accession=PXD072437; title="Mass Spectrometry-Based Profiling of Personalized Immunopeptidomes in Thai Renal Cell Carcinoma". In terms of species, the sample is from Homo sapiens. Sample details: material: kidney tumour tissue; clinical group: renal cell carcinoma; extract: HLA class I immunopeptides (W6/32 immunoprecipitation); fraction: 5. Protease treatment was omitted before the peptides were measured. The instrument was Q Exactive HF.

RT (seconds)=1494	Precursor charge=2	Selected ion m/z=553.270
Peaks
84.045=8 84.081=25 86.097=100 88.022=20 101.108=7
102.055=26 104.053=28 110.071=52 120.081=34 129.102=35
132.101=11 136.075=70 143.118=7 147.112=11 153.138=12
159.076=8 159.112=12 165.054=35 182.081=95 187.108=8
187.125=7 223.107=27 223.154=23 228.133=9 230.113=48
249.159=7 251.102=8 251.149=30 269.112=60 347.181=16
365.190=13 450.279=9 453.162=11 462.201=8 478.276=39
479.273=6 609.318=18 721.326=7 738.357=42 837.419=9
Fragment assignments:
Imm-L/I	86.10
y1	182.08
Imm-Y	136.08
y2	269.11
Imm-H	110.07
b6	738.36
b4	478.28
b2	251.15
Imm-M	104.05
Imm-E	102.06
a2	223.15
b5	609.32
b3-H2O	347.18
b3	365.19
int(VS-CO)	159.11
int(IN)	228.13
b7	837.42
a4	450.28
Imm-E-H2O	84.05
int(VS)	187.11
y2-H2O	251.10
b6-NH3	721.33
Sequence: HINLMEVSY
Conf.: high
Formula: C49H76N12O15S
Theoretical neutral mass: 1104.5274 Da
Protein match: Phosphatidylinositol 3,4,5-trisphosphate-dependent Rac exchanger 1 protein (PREX1, Q8TCU6)
Protein positions: 973-981
Measured neutral mass: 1104.525 Da